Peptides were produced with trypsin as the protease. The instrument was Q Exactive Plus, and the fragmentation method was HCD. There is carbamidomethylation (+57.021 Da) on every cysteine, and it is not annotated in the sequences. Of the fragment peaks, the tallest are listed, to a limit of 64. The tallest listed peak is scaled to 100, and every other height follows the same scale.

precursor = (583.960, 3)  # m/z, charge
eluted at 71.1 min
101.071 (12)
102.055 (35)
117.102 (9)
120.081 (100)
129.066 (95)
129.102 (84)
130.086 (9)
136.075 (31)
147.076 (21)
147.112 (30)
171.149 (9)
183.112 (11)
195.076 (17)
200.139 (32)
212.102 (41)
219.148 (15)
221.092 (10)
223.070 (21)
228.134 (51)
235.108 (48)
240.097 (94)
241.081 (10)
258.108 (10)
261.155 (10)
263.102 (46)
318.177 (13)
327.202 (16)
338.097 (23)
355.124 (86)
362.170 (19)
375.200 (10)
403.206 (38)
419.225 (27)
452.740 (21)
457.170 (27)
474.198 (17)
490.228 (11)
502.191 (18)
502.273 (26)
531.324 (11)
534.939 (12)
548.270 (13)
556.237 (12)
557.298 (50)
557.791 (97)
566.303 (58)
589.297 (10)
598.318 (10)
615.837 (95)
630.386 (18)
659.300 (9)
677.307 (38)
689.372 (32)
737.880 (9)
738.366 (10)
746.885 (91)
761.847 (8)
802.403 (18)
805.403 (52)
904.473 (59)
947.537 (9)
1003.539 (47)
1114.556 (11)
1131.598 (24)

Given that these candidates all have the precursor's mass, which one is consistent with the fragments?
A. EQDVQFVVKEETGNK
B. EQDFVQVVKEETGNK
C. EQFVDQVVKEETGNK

Which one? B, EQDFVQVVKEETGNK.

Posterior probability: 99%
Assigned peaks:
147.112 y1
261.155 y2
318.177 y3
419.225 y4
548.270 y5
677.307 y6
805.403 y7
403.206 y7 2+
904.473 y8
452.740 y8 2+
1003.539 y9
502.273 y9 2+
1131.598 y10
566.303 y10 2+
615.837 y11 2+
689.372 y12 2+
746.885 y13 2+
258.108 b2
129.102 y1-H2O
130.086 y1-NH3
659.300 y6-H2O
557.298 y10-H2O 2+
557.791 y10-NH3 2+
737.880 y13-H2O 2+
738.366 y13-NH3 2+
802.403 y14-NH3 2+
240.097 b2-H2O
241.081 b2-NH3
355.124 b3-H2O
502.191 b4-H2O
102.055 a1
200.139 internal VQ-CO
228.134 internal VQ
235.108 internal DF-CO
263.102 internal DF
327.202 internal VQV
362.170 internal DFV
375.200 internal FVQ
490.228 internal QDFV
101.071 immonium Q
120.081 immonium F